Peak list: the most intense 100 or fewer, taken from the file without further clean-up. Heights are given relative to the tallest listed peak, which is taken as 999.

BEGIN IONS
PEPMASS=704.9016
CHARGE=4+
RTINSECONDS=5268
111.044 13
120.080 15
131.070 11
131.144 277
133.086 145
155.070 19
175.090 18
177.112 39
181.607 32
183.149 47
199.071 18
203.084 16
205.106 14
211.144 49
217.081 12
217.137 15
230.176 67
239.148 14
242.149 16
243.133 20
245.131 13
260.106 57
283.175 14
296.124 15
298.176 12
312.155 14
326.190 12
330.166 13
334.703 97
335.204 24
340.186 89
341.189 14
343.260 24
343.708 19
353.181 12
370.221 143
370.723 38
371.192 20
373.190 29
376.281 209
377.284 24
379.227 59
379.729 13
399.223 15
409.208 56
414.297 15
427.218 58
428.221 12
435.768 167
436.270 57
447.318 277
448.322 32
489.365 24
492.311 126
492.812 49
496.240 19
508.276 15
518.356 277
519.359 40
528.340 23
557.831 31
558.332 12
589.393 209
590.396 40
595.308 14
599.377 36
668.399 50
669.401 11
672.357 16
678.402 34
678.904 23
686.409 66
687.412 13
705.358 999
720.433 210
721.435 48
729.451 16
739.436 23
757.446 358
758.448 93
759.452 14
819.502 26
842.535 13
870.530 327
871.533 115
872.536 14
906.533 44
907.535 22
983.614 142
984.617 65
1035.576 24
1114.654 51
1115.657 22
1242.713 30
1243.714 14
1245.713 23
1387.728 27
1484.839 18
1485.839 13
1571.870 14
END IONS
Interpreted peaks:
  757.446 b(6)
  870.530 b(7)
  131.144 tag reporter
  518.356 y(3)
  447.318 y(2)
  720.433 y(5)
  376.281 y(1)
  589.393 y(4)
  983.614 b(8)
  871.533 b(7) 13C
  758.448 b(6) 13C
  340.186 internal PLE
  686.409 b(5)
  984.617 b(8) 13C
  260.106 internal MQ
  1114.654 b(9)
  668.399 b(5)-H2O
  211.144 internal PL
  721.435 y(5) 13C
  183.149 internal PL-CO
  906.533 y(7)
  519.359 y(3) 13C
  590.396 y(4) 13C
  599.377 b(4)
  448.322 y(2) 13C
  1242.713 b(10)
  819.502 y(6)
  1035.576 y(8)
  377.284 y(1) 13C
  343.260 b(1)
  528.340 b(3)
  739.436 b(6)-H2O
  1245.713 y(10)
  1115.657 b(9) 13C
  907.535 y(7) 13C
  243.133 internal LE
  371.192 internal QLE
  175.090 internal MA-CO
  199.071 internal ES-H2O
  1484.839 b(12)
  242.149 internal QL
  203.084 internal MA
  729.451 a(6)
  217.137 internal LM-CO
  414.297 b(2)
  872.536 b(7) 13C2
  1571.870 b(13)
  759.452 b(6) 13C2
  341.189 internal PLE 13C
  312.155 internal LES-H2O
  1243.714 b(10) 13C
  1485.839 b(12) 13C
  330.166 internal LES
  687.412 b(5) 13C
  842.535 a(7)
  245.131 internal LM
  298.176 internal SPL
  217.081 internal ES
  669.401 b(5)-H2O 13C
Possible peptides:
1) [TMT6plex]-IANASALLMQLESPLESVMAAAK[TMT6plex] - 99%
Mods: a TMT 6/10/11-plex tag on the N-terminus and a TMT 6/10/11-plex tag on K23 | Chemical formula: C118[13C]8H216N28[15N]2O37S2 | Precursor mass error: +6.4 ppm | Matched intensity: 59% | Cleavages seen: 20 of 22 | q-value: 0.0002

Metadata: The biological material was derived from Escherichia coli. Experimental condition: strain: DH5-alpha; material: cell lysate digest; medium: LB broth. The digesting enzyme was trypsin. Spectra were acquired by HCD fragmentation; the instrument was Orbitrap Fusion.